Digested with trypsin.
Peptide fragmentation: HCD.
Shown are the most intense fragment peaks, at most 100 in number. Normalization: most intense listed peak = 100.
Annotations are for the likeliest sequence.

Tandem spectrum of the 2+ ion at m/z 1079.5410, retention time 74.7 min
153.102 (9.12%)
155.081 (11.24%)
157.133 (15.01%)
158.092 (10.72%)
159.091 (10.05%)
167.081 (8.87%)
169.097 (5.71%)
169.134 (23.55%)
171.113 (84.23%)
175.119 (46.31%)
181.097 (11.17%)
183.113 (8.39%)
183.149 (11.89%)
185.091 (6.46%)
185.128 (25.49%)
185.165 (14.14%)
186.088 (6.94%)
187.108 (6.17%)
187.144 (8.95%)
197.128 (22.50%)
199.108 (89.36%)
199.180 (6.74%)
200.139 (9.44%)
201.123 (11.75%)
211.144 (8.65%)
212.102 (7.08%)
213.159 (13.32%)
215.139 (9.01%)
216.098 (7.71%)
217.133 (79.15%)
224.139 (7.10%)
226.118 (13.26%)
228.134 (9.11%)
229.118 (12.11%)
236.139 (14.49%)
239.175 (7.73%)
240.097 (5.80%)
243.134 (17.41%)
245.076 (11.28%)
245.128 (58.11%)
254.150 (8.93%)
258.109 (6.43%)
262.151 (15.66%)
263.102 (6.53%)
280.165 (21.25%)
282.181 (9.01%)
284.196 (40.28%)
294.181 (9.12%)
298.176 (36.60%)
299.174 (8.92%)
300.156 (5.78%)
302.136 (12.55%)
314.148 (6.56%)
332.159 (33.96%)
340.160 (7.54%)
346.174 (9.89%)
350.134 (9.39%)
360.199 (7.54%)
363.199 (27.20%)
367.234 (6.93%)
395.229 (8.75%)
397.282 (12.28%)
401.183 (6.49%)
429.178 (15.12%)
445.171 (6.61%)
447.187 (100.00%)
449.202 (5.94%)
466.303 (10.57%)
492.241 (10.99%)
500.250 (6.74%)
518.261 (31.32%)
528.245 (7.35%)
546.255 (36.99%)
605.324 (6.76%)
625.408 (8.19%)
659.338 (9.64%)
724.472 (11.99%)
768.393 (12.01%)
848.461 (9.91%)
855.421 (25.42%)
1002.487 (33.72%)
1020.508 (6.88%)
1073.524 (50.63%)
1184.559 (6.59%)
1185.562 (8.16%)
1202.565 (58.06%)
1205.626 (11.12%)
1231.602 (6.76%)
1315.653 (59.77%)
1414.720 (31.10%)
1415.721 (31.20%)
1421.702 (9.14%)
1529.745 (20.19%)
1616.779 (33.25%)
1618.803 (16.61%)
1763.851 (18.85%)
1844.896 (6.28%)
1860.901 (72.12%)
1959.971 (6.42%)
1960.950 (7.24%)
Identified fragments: 175.119 y1 +R, 262.151 y2 +S, 363.199 y3 +T, 492.241 y4 +E, 605.324 y5 +L, 768.393 y6 +Y, 855.421 y7 +S, 1002.487 y8 +F, 1073.524 y9 +A, 1202.565 y10 +E, 1315.653 y11 +I, 1414.720 y12 +V, 1529.745 y13 +D, 1616.779 y14 +S, 1763.851 y15 +F, 1860.901 y16 +P, 1959.971 y17 +V, 199.108 b2 +TP, 298.176 b3 +V, 395.229 b4 +P, 158.092 y1-17, 346.174 y3-17, 1184.559 y10-18, 1020.508 y18-17^2, 181.097 b2-18, 280.165 b3-18, 171.113 a2, 367.234 a4, 169.134 internal PV-28, 185.165 internal VI-28, 197.128 internal PV, 213.159 internal VI, 215.139 internal IE-28, 217.133 internal PF-28, 243.134 internal IE, 245.128 internal PF, 294.181 internal PVP, 302.136 internal SDV, 314.148 internal PFS-18, 332.159 internal PFS, 350.134 internal FSD, 447.187 internal PFSD, 449.202 internal FSDV, 546.255 internal PFSDV, 659.338 internal PFSDVI, 1185.562 y10-18 M+1, 1415.721 y12 M+1
Peptide call: TPVPFSDVIEAFSYLETSR
How sure: 99%
PTMs: none
Theoretical neutral mass: 2157.0630 Da
Precursor error: +2.1 ppm
Order taken from the database: T1-P2